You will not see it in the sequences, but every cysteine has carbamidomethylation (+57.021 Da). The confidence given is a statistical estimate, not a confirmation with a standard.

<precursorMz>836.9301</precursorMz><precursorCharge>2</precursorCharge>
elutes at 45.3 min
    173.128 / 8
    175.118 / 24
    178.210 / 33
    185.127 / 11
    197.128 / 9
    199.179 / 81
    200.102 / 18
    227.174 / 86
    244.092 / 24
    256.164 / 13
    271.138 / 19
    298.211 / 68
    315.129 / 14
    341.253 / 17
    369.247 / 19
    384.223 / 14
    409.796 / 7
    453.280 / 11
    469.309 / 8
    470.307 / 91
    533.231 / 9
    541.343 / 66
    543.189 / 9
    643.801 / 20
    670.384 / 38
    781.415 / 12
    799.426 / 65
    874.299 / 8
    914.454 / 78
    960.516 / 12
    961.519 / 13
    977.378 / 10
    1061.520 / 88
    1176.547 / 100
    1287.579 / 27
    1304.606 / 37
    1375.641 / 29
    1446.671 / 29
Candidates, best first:
  LLAAQDFDEEAPVVR (prob. 99%)
Chemical formula: C74H117N19O25 | Precursor mass error: -0.7 ppm | Bond coverage: 11 of 14 | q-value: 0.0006 | Protein's organism: Mycolicibacterium smegmatis | Precursor neutral mass: 1671.846 Da | Peptide ends: one end was not made by the enzyme
Identified fragments:
- 175.118: y1
- 185.127: internal LA
- 197.128: internal PV
- 199.179: a2
- 200.102: internal AQ
- 227.174: b2
- 244.092: internal QD
- 256.164: internal LAA
- 271.138: internal AAQ
- 298.211: b3
- 315.129: internal AQD
- 341.253: a4
- 369.247: b4
- 384.223: internal LAAQ
- 453.280: y4-NH3
- 470.307: y4
- 541.343: y5
- 643.801: y11-H2O^2+
- 670.384: y6
- 781.415: y7-H2O
- 799.426: y7
- 914.454: y8
- 1061.520: y9
- 1176.547: y10
- 1287.579: y11-NH3
- 1304.606: y11
- 1375.641: y12
- 1446.671: y13

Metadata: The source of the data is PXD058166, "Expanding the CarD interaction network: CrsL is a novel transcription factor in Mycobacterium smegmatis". The sample derives from Mycolicibacterium smegmatis. The sample: material: cells; genotype: ApeB-FLAG; treatment: anhydrotetracycline induction; dose: 10 ng/mL anhydrotetracycline; time: stationary phase (24 h); medium: Middlebrook 7H9 with 0.2% glycerol and 0.05% Tween 80; extract: anti-FLAG immunoprecipitation eluate. Proteolysis: trypsin. The instrument was Orbitrap Fusion Lumos, and the fragmentation method was HCD.